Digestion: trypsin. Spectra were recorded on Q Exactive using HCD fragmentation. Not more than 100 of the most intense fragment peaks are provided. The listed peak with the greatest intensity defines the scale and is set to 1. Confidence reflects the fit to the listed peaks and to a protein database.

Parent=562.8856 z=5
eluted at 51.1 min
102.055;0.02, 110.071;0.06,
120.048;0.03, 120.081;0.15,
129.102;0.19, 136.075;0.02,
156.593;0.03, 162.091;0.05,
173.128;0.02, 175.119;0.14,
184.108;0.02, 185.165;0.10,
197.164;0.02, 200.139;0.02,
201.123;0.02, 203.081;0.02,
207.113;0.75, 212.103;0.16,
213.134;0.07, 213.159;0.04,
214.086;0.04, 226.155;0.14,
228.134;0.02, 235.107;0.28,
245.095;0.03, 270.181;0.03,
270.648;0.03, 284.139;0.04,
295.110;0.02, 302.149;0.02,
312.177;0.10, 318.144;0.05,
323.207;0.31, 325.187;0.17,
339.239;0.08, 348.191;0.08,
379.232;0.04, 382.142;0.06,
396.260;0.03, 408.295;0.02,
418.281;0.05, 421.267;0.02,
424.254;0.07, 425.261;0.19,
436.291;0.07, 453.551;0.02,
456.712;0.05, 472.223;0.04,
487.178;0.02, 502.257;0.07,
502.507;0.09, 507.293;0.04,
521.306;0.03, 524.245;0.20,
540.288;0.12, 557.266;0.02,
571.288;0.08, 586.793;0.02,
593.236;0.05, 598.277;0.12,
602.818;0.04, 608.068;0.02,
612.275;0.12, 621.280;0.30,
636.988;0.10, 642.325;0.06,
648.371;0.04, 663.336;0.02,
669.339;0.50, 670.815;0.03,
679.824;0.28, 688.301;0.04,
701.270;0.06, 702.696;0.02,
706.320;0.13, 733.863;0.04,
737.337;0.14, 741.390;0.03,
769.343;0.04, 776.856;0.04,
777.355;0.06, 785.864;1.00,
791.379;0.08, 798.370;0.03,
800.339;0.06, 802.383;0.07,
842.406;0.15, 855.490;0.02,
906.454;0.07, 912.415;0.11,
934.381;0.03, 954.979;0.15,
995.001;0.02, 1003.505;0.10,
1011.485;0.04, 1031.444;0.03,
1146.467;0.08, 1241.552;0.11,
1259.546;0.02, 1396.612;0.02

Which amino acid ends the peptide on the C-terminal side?
Arginine [R].

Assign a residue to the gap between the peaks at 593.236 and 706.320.
Observed difference: 113.084. Matching residue: leucine or isoleucine (L/I). Residue mass: 113.084.

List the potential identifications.
SFM(+15.99)PNLVPPKIPDGERVDFDDIHR
Probability correct: 0.99

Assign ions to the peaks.
m/z 102.055: immonium E
m/z 110.071: immonium H
m/z 120.081: immonium F
m/z 156.593: y2++
m/z 175.119: y1
m/z 184.108: PN-CO internal
m/z 185.165: LV-CO internal
m/z 200.139: NL-CO internal
m/z 207.113: a2
m/z 212.103: PN internal
m/z 213.134: y3++
m/z 213.159: LV internal
m/z 226.155: PK internal
m/z 228.134: NL internal
m/z 235.107: b2
m/z 245.095: M(+15.99)P internal
m/z 270.648: y4++
m/z 295.110: FM(+15.99) internal
m/z 312.177: y2
m/z 318.144: b3-CH4SO
m/z 323.207: PPK internal
m/z 325.187: PNL internal
m/z 339.239: PKI internal
m/z 382.142: b3
m/z 424.254: PNLV internal
m/z 425.261: y3
m/z 436.291: PPKI internal
m/z 453.551: y11+++
m/z 472.223: M(+15.99)PNL internal
m/z 521.306: PNLVP internal
m/z 524.245: y13+++
m/z 540.288: y4
m/z 586.793: y9++
m/z 593.236: b5
m/z 636.988: y16+++
m/z 642.325: b6-CH4SO
m/z 648.371: PPKIPD internal
m/z 669.339: y17+++
m/z 670.815: y11-H2O++
m/z 679.824: y11++
m/z 706.320: b6
m/z 737.337: y12++
m/z 741.390: b7-CH4SO
m/z 776.856: y13-H2O++
m/z 777.355: y13-NH3++
m/z 785.864: y13++
m/z 802.383: y6
m/z 842.406: y14++
m/z 906.454: y15++
m/z 954.979: y16++
m/z 995.001: y17-NH3++
m/z 1003.505: y17++